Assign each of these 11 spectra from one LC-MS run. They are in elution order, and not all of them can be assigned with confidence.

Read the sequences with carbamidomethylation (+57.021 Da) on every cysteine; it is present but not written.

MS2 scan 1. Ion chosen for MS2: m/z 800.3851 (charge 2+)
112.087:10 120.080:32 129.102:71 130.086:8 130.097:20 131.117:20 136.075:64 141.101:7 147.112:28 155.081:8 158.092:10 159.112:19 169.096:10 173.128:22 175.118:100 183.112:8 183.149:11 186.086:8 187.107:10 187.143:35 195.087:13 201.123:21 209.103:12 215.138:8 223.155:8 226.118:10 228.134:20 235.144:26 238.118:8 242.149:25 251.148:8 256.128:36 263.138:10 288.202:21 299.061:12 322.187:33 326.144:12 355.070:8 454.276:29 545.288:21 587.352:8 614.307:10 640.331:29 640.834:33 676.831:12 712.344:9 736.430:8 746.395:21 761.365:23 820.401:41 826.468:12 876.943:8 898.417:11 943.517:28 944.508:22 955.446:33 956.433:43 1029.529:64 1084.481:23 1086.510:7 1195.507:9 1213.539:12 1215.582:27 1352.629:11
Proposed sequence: VSSLQEGHFYEFR selected as M+1, 95%
Explained intensity: 34%; Cleavages seen: 7 of 12
Peak assignments: imm. R-NH3 (112.087) | imm. F (120.080) | imm. Y (136.075) | y_1-NH3 (158.092) | a_2 (159.112) | b_2-H2O (169.096) | y_1 (175.118) | b_2 (187.107) | b_3-H2O (256.128) | y_2 (322.187) | y_5 (761.365) | b_8-H2O (820.401) | y_6 (898.417) | y_7 (955.446) | y_8 (1084.481) | y_9-NH3 (1195.507)

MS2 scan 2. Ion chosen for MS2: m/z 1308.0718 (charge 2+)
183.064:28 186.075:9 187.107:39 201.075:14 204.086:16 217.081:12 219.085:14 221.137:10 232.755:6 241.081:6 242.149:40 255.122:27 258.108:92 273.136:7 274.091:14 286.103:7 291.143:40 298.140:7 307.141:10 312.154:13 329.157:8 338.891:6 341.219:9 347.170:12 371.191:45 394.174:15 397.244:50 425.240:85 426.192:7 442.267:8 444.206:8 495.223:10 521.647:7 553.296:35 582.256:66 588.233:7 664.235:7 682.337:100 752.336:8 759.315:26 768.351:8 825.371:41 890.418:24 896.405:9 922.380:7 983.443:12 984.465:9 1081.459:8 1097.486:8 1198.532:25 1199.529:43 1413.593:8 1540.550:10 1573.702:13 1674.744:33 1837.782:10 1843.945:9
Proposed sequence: TDTSDSGLYTCTITN(+0.98)SAGSVSTSCK selected as M+1, 55% / TDTSDSGLYTCTITNSAGSVSTSCK selected as M+2, 35%
A deamidated peptide is hard to tell from a heavier isotope of the unmodified one.
Peak assignments under the best match: b_2 (217.081) | y_2 (307.141) | y_3 (394.174) | y_4 (495.223) | y_5 (582.256) | b_7 (664.235) | b_8-H2O (759.315) | y_7 (768.351) | y_8 (825.371) | y_9 (896.405) | b_9-H2O (922.380) | y_10 (983.443) | y_11-NH3 (1081.459) | y_12 (1199.529) | y_15 (1573.702) | y_16 (1674.744) | y_17 (1837.782)

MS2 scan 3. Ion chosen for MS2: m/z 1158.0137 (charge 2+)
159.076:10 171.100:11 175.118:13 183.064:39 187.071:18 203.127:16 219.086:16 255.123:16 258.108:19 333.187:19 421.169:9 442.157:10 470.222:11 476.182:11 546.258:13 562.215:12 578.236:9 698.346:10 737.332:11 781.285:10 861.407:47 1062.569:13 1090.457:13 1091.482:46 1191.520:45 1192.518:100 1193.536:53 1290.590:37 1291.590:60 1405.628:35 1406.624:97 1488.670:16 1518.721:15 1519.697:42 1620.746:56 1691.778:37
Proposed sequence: GEASDYATLDVTGGDYTTYASR selected as M+2, 90%
Explained intensity: 52%; Cleavages seen: 9 of 21
Peak assignments: a_2 (159.076) | y_1 (175.118) | b_2 (187.071) | b_3 (258.108) | y_3 (333.187) | b_5-H2O (442.157) | y_6 (698.346) | y_7 (861.407) | y_11 (1191.520) | y_11 13C (1192.518) | y_12 (1290.590) | y_12 13C (1291.590) | y_13 (1405.628) | y_13 13C (1406.624)

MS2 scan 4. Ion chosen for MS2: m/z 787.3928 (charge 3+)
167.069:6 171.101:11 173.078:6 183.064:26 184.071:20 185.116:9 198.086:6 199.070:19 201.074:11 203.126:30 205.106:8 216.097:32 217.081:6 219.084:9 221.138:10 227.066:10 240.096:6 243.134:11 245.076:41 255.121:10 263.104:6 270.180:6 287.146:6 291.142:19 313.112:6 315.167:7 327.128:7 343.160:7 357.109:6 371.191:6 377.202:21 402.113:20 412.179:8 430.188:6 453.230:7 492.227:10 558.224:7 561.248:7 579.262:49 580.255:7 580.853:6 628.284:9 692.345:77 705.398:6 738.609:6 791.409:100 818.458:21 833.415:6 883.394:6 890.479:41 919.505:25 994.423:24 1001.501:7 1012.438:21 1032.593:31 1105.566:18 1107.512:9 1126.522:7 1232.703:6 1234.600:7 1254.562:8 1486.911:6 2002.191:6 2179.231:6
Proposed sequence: EDILM(+15.99)HQELESQVVLSDTEK selected as M+1, 90%
Explained intensity: 55%; Cleavages seen: 12 of 19
Peak assignments: internal SQ-H2O (198.086) | internal SQ (216.097) | a_2 (217.081) | b_2-H2O (227.066) | internal EL (243.134) | b_2 (245.076) | internal SQV (315.167) | internal QEL (371.191) | y_3 (377.202) | b_4-H2O (453.230) | y_4 (492.227) | y_5-H2O (561.248) | y_5 (579.262) | y_6 (692.345) | y_7 (791.409) | b_7 (883.394) | y_8 (890.479) | b_8-H2O (994.423) | y_17++ (1001.501) | b_8 (1012.438) | y_10 (1105.566) | b_9-H2O (1107.512) | y_11 (1234.600) | b_10 (1254.562)

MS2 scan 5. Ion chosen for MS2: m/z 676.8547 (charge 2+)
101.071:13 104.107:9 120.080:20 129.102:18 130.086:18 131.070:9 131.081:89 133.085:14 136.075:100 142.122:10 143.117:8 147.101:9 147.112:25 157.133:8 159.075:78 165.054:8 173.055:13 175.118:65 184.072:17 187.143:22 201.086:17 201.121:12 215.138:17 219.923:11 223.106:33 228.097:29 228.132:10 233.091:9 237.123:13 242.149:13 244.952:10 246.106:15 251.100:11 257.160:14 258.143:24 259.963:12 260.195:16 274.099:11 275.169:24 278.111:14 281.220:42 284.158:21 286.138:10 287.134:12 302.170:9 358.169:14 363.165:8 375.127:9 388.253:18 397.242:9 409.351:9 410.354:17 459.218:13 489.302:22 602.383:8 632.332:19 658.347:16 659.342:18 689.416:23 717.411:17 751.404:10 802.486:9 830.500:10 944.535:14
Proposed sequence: SASYNLS(+27.99)LTLQK, 85%
Explained intensity: 54%; Cleavages seen: 10 of 11
Peak assignments: imm. Q (101.071) | y_1-H2O (129.102) | y_1-NH3 (130.086) | a_2 (131.081) | imm. Y (136.075) | y_1 (147.112) | b_2 (159.075) | internal LT-CO (187.143) | internal LT (215.138) | internal SY-CO (223.106) | b_3-H2O (228.097) | internal NL (228.132) | internal SY-H2O (233.091) | internal LQ (242.149) | b_3 (246.106) | internal SY (251.100) | y_2-H2O (257.160) | y_2-NH3 (258.143) | y_2 (275.169) | internal YN (278.111) | y_3 (388.253) | y_4 (489.302) | y_5 (602.383) | y_6 (717.411) | y_7 (830.500) | y_8 (944.535)

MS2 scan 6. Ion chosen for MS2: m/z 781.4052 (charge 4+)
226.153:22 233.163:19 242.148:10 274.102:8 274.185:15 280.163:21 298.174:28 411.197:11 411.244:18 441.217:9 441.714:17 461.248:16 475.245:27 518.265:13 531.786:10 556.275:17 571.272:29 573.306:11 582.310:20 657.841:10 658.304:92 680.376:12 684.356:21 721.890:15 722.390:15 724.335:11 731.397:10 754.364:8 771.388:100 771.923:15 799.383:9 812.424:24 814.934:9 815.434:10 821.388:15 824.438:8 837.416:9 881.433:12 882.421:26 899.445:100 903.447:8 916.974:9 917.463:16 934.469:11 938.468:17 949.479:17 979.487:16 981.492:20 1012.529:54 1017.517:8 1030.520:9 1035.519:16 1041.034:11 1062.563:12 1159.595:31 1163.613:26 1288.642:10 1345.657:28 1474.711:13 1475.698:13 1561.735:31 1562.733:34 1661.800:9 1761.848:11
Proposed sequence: KPPVFDQHLTPVTVSEGEFLQLSCHVR selected as M+2, 99%
Explained intensity: 79%; Cleavages seen: 18 of 26
Peak assignments: b_2 (226.153) | internal LQ (242.148) | internal SEG (274.102) | y_2 (274.185) | internal TPV-H2O (280.163) | internal TPV (298.174) | y_3 (411.244) | y_7-H2O++ (441.217) | y_7-NH3++ (441.714) | b_8++ (475.245) | b_9++ (531.786) | internal PPVFD (556.275) | y_4 (571.272) | b_10-H2O++ (573.306) | b_10++ (582.310) | y_5 (658.304) | b_12++ (680.376) | b_13-H2O++ (721.890) | b_13-H2O++ 13C (722.390) | internal PVFDQH (724.335) | y_6-NH3 (754.364) | y_6 (771.388) | b_7 (812.424) | b_15-H2O++ (814.934) | b_15-NH3++ (815.434) | y_15++ (881.433) | y_7-NH3 (882.421) | y_7 (899.445) | b_17++ (916.974) | b_8 (949.479) | y_17++ (979.487) | b_18++ (981.492) | y_8 (1012.529) | b_9 (1062.563) | y_9 (1159.595) | b_10 (1163.613) | y_10 (1288.642) | y_11 (1345.657) | y_12 (1474.711) | y_13 (1561.735) | y_13 13C (1562.733) | y_15 (1761.848)

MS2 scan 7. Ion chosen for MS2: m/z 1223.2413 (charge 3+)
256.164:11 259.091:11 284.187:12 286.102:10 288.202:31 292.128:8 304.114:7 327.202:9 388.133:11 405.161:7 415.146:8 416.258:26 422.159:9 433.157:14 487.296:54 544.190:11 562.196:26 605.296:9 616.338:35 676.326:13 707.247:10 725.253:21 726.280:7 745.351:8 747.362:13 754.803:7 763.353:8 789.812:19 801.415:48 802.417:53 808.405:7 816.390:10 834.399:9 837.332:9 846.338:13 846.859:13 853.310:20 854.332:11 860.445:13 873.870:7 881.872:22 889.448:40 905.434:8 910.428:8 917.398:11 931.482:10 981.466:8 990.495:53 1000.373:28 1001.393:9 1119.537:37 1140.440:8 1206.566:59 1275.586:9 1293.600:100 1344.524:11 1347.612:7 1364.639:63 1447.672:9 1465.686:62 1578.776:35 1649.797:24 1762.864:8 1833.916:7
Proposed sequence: SSEEEYQFSAADYALAAALALTASSETSWEAQLR selected as M+1, 99%
Explained intensity: 74%; Cleavages seen: 22 of 33
Peak assignments: internal ALA (256.164) | internal EE (259.091) | b_3-H2O (286.102) | y_2 (288.202) | internal YQ (292.128) | b_3 (304.114) | internal ALAA (327.202) | internal EEE (388.133) | a_4 (405.161) | b_4-H2O (415.146) | y_3 (416.258) | b_4 (433.157) | y_4 (487.296) | b_5-H2O (544.190) | b_5 (562.196) | y_5 (616.338) | b_6-H2O (707.247) | b_6 (725.253) | y_6 (802.417) | b_7 (853.310) | y_7 (889.448) | y_8 (990.495) | b_8 (1000.373) | y_9 (1119.537) | b_10-H2O (1140.440) | y_10 (1206.566) | y_11-H2O (1275.586) | y_11 (1293.600) | b_12 (1344.524) | y_12-NH3 (1347.612) | y_12 (1364.639) | y_13-H2O (1447.672) | y_13 (1465.686) | y_14 (1578.776) | y_15 (1649.797) | y_17 (1833.916)

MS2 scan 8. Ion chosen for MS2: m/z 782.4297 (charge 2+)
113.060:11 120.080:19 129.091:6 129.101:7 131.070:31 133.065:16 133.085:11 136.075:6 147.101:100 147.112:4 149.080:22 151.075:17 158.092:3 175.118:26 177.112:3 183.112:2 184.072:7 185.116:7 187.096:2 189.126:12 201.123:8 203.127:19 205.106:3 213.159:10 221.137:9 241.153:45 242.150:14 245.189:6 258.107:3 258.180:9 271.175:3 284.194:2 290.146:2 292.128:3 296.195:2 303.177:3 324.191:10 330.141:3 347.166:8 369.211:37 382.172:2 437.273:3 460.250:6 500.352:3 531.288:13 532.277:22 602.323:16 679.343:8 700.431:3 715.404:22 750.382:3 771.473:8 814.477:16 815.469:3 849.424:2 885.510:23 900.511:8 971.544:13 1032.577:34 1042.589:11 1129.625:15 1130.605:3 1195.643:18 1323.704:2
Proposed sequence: (+27.99)-VIQYFAVIAAIGDR, 90%
Explained intensity: 47%; Cleavages seen: 12 of 13
Peak assignments: imm. F (120.080) | imm. Y (136.075) | y_1-NH3 (158.092) | y_1 (175.118) | a_2 (213.159) | b_2 (241.153) | internal IQ (242.150) | internal AVI (284.194) | y_2 (290.146) | internal QY (292.128) | y_3-NH3 (330.141) | y_3 (347.166) | b_3 (369.211) | internal YFA (382.172) | y_4 (460.250) | y_5 (531.288) | b_4 (532.277) | y_6 (602.323) | b_5 (679.343) | y_7 (715.404) | b_6 (750.382) | y_8 (814.477) | y_9 (885.510) | y_10 (1032.577) | y_11 (1195.643) | y_12 (1323.704)

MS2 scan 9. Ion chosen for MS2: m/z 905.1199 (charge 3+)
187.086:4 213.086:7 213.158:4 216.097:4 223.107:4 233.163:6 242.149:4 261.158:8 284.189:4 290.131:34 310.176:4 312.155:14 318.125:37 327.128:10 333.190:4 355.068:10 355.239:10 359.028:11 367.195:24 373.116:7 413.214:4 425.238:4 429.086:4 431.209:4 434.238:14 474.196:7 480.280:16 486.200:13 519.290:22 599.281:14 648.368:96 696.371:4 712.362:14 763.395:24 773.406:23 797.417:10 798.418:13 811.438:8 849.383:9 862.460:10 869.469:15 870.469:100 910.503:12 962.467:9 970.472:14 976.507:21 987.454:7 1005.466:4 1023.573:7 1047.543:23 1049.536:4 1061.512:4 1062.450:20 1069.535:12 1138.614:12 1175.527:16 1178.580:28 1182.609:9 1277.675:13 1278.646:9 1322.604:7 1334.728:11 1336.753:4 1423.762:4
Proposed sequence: MWITSAEDAGLFLVMANVDPALGYK selected as M+1, 99%
Explained intensity: 46%; Cleavages seen: 14 of 24
Peak assignments: internal DP (213.086) | internal LV (213.158) | internal LF-CO (233.163) | internal AGL (242.149) | internal LF (261.158) | a_2 (290.131) | y_2 (310.176) | internal VDP (312.155) | b_2 (318.125) | y_3 (367.195) | b_3 (431.209) | y_4 (480.280) | y_6 (648.368) | y_7 (763.395) | y_8 (862.460) | y_9 (976.507) | y_10 (1047.543) | b_10 (1062.450) | b_11 (1175.527) | y_11 (1178.580) | b_12 (1322.604)

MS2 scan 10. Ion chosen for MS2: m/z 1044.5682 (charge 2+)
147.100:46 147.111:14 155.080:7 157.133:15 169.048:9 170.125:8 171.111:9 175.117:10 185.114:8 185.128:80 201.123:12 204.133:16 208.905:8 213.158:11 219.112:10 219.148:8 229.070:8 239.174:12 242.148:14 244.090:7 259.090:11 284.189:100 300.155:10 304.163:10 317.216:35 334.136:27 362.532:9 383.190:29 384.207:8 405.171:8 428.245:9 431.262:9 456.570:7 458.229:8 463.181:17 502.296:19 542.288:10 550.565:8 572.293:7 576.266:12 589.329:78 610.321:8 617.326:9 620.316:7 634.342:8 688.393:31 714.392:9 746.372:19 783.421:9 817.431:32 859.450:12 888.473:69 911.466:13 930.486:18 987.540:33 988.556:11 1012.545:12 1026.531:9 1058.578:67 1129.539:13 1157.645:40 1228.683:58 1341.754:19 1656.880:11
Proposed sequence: ALVFGEELAVAVAEVSGQLGK selected as M+1, 99%
Explained intensity: 64%; Cleavages seen: 16 of 20
Peak assignments: y_1 (147.111) | a_2 (157.133) | internal AV (171.111) | b_2 (185.128) | y_2 (204.133) | internal LV (213.158) | internal QL (242.148) | internal EE (259.090) | internal VAE (300.155) | internal VFG (304.163) | y_3 (317.216) | internal FGE (334.136) | y_4-NH3 (428.245) | b_4 (431.262) | internal FGEE (463.181) | y_5 (502.296) | y_6 (589.329) | b_6 (617.326) | y_7 (688.393) | b_7 (746.372) | y_8 (817.431) | b_8 (859.450) | y_9 (888.473) | b_9 (930.486) | y_10 (987.540) | y_11 (1058.578) | y_12 (1157.645) | y_13 (1228.683) | y_14 (1341.754) | y_17 (1656.880)

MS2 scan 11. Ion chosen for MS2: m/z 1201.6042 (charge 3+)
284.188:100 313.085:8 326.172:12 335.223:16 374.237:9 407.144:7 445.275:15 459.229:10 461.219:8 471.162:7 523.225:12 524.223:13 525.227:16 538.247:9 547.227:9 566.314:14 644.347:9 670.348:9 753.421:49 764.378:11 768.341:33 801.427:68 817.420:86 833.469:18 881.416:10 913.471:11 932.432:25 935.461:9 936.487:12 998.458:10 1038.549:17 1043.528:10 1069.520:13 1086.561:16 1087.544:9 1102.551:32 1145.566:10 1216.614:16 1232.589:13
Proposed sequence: VMCTYLITSVTSLTEELTITIEGIDPQM(+15.99)ANLK selected as M+2, 80% / VMCTYLITSVTSLTEELTITIEGIDP(+15.99)QMANLK selected as M+2, 5%
The site of the modification is ambiguous.
Peak assignments under the best match: internal IDP (326.172) | y_3 (374.237) | y_4 (445.275) | y_7-CH4SO (753.421) | b_6 (768.341) | y_7 (817.420) | b_7 (881.416) | y_8 (932.432) | y_10-CH4SO (1038.549) | b_9 (1069.520) | y_10 (1102.551)

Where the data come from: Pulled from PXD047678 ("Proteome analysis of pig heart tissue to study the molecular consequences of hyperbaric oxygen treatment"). Organism: Sus scrofa domesticus. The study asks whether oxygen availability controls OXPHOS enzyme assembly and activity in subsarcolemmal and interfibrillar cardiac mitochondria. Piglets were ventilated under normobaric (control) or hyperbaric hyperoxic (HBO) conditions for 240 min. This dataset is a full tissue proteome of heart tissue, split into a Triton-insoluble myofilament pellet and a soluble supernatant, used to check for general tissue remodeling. Experimental condition: material: heart tissue (left ventricle); treatment: control (normobaric ventilation); extract: Triton X-100 soluble supernatant. For digestion, trypsin was used. Precursors were fragmented using HCD; instrument: Q Exactive.